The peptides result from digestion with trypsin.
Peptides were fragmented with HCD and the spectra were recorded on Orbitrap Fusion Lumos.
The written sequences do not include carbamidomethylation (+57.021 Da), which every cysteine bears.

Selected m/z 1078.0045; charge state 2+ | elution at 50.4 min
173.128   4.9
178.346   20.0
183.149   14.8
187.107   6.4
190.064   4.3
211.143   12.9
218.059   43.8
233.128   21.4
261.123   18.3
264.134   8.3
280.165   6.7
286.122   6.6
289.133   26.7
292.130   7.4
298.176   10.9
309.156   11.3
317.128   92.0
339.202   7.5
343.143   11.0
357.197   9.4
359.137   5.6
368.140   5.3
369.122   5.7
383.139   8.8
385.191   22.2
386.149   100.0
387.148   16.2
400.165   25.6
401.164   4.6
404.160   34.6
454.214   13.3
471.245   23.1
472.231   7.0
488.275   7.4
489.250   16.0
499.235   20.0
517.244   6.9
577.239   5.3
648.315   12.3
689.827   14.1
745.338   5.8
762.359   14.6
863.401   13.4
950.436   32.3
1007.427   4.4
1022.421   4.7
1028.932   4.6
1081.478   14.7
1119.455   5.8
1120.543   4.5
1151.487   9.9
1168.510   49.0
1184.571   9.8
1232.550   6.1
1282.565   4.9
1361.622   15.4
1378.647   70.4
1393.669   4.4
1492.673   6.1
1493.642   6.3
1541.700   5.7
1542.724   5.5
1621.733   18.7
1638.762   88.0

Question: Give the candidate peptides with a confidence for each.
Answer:
- CGVSIPYPISMSTNCNNIK (confidence 0.99)

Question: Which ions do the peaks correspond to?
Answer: 648.315 is y5, 762.359 is y6, 863.401 is y7, 950.436 is y8, 1081.478 is y9, 1168.510 is y10, 1378.647 is y12, 689.827 is y12²⁺, 1541.700 is y13, 1638.762 is y14, 218.059 is b2, 317.128 is b3, 404.160 is b4, 517.244 is b5, 1151.487 is y10-NH3, 1361.622 is y12-NH3, 1621.733 is y14-NH3, 386.149 is b4-H2O, 499.235 is b5-H2O, 190.064 is a2, 289.133 is a3, 489.250 is a5, 183.149 is int. IP-CO, 187.107 is int. VS, 211.143 is int. IP, 233.128 is int. PY-CO, 261.123 is int. PY, 280.165 is int. SIP-H2O, 298.176 is int. SIP

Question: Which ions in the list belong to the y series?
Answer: y5, y6, y7, y8, y9, y10, y12, y13 and y14.

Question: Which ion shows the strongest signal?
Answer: The ion at m/z 386.149 is b4-H2O, corresponding to the first 4 residues (CGVS), charge 1+ after loss of water.